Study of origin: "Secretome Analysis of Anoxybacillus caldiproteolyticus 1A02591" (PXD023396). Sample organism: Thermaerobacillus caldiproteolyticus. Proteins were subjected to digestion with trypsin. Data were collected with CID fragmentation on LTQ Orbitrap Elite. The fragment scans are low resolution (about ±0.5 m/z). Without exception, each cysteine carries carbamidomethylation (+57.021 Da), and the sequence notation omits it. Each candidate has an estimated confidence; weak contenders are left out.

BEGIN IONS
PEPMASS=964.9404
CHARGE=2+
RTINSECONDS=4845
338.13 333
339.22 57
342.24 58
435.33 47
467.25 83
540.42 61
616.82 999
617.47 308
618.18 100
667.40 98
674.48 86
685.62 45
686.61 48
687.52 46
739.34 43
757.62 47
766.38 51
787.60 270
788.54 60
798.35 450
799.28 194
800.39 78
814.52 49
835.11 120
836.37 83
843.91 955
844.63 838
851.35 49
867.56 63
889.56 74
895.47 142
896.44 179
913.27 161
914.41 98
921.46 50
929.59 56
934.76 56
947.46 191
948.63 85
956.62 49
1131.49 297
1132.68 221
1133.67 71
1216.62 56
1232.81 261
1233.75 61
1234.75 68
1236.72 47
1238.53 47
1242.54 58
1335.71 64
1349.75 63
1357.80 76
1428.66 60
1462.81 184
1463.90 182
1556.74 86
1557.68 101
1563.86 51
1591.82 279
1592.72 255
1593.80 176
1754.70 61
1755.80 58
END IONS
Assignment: IEIPEDYRDMAEEYR (very high, 99%)
Modifications: none | Elemental formula: C83H125N21O30S | Theoretical neutral mass: 1927.8622 Da | Error: +2.1 ppm | Bonds covered: 9 of 14 | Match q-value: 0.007 | Order not fixed by the main ion series: I1-E2, I3-E5, Y7-R8, A11-E12
Explained peaks: 338.13 y2; 435.33 b4-H2O; 467.25 y3; 616.82 y9^2; 667.40 y5; 674.48 y10^2; 787.60 y12^2 or b13-H2O^2; 798.35 y6; 799.28 y6 13C; 835.11 y13-H2O^2; 843.91 y13^2; 895.47 y7-H2O; 896.44 y7-NH3; 913.27 y7; 914.41 y7 13C; 1131.49 b9; 1132.68 b9 13C; 1232.81 y9; 1233.75 y9 13C; 1234.75 a10; 1462.81 b12; 1463.90 b12 13C; 1556.74 y12-NH3; 1557.68 y12-NH3 13C; 1563.86 a13; 1591.82 b13; 1592.72 b13 13C; 1754.70 b14; 1755.80 b14 13C